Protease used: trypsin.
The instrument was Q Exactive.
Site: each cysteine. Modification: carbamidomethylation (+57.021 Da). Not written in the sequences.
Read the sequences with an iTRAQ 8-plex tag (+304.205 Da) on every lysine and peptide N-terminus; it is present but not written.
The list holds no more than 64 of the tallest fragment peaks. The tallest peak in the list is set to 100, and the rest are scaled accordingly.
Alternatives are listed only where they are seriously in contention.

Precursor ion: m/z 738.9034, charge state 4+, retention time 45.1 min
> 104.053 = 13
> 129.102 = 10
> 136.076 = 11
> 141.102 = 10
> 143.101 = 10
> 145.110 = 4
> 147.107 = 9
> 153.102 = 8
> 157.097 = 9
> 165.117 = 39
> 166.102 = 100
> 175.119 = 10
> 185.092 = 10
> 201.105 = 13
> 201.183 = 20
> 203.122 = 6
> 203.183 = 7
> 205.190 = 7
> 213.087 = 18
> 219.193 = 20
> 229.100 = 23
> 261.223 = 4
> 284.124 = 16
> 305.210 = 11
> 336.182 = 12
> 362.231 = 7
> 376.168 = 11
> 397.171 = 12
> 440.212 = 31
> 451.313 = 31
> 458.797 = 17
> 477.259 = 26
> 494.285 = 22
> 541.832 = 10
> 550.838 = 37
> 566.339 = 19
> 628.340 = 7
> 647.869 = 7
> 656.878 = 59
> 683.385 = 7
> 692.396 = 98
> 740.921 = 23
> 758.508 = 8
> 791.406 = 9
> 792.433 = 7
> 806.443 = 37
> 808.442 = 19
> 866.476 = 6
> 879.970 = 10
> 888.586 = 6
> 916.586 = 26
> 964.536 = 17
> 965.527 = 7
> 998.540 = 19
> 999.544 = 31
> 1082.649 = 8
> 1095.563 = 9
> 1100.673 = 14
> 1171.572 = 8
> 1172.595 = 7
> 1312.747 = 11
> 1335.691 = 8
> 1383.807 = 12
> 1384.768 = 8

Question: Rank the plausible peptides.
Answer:
  RVVVSAPSPDAPMFVMGVNQDK	0.99

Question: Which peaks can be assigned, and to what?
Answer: 451.31 (y1) | 566.34 (y2) | 808.44 (y4) | 964.54 (y6) | 1095.56 (y7) | 758.51 (b4) | 916.59 (b6) | 458.80 (b6^2) | 1100.67 (b8) | 550.84 (b8^2) | 1312.75 (b10) | 656.88 (b10^2) | 692.40 (b11^2) | 740.92 (b12^2) | 806.44 (b13^2) | 879.97 (b14^2) | 791.41 (y4-17) | 1082.65 (b8-18) | 541.83 (b8-18^2) | 647.87 (b10-18^2) | 683.39 (b11-18^2) | 888.59 (a6) | 129.10 (internal-GV-28) | 157.10 (internal-GV) | 185.09 (internal-PS) | 201.11 (internal-PM-28) | 213.09 (internal-PD) | 229.10 (internal-PM) | 284.12 (internal-PDA) | 376.17 (internal-PMF) | 397.17 (internal-PSPD) | 104.05 (imm. M) | 305.21 (cleaved tag)

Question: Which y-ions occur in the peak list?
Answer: y1, y2, y4, y6 and y7.

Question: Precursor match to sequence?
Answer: The error is +0.8 ppm relative to the theoretical m/z of 738.9028.

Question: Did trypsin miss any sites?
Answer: Yes, 1; the enzyme did not cut after R1.